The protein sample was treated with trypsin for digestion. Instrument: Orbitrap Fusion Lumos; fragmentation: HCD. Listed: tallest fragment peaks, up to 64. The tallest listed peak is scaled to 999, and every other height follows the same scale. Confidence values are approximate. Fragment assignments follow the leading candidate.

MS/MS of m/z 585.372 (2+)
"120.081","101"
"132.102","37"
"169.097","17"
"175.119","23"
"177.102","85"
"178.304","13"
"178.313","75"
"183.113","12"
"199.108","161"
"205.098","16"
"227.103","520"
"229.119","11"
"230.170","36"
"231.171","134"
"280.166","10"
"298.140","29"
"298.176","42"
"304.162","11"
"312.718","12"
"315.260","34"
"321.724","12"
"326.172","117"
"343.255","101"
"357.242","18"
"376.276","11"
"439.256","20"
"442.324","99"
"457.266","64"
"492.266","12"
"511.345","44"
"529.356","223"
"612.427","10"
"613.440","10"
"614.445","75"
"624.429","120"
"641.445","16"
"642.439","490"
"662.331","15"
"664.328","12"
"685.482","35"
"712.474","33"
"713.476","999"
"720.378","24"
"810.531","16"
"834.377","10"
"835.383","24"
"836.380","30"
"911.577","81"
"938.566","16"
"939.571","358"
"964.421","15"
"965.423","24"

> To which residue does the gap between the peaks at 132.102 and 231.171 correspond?
The residue mass of valine (V) is 99.068, which matches the gap of 99.069.

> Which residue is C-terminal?
L/I, leucine or isoleucine.

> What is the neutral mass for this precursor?
1168.729 Da = 2 × (m/z − 1.00728).

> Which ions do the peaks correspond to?
y1 +L 132.102
y2 +V 231.171
y4 +PE 457.266
b1 +(+229.16)-I 343.255
b2 +V 442.324
b3 +S 529.356
b4 +L 642.439
b5 +A 713.476
b6 +P 810.531
b7 +E 939.571
y4-H2O 439.256
b3-H2O 511.345
b4-H2O 624.429
a1 315.260
a4 614.445
a5 685.482
a7 911.577
int AP 169.097
int PE-CO 199.108
int PE 227.103
int EV 229.119
int APE 298.140
int PEV 326.172
whole tag 230.170

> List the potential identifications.
* (+229.16)-IVSLAPEVL, 99%

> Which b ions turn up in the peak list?
b1, b2, b3, b4, b5, b6 and b7.

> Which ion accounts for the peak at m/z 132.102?
mz=132.102; ion=y1; description=the last residue (L), charge 1+

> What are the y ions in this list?
y1, y2 and y4.